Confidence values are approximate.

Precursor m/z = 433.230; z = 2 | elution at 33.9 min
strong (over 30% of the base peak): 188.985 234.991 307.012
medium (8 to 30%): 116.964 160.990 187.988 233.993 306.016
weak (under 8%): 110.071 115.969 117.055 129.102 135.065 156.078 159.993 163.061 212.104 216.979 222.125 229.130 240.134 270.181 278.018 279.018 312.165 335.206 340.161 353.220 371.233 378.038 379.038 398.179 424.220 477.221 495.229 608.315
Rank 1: EKLPGGQH
Conf.: 0.90
PTMs: none | Observed mass: 864.445 Da | Order taken from the database: E1-K2, G5-Q7
Annotated peaks:
Imm-H	110.071
y1	156.078
b2-H2O	240.134
b3-H2O	353.220
b3	371.233
y4	398.179
prec-H2O 2+	424.220
y5	495.229
y6	608.315

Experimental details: Conditions of this sample: organism: Hordeum vulgare; material: seed embryo; extract: phosphopeptide enrichment (HAMMOC). The digesting enzyme was trypsin. Measurements were performed with TripleTOF 5600 as the instrument.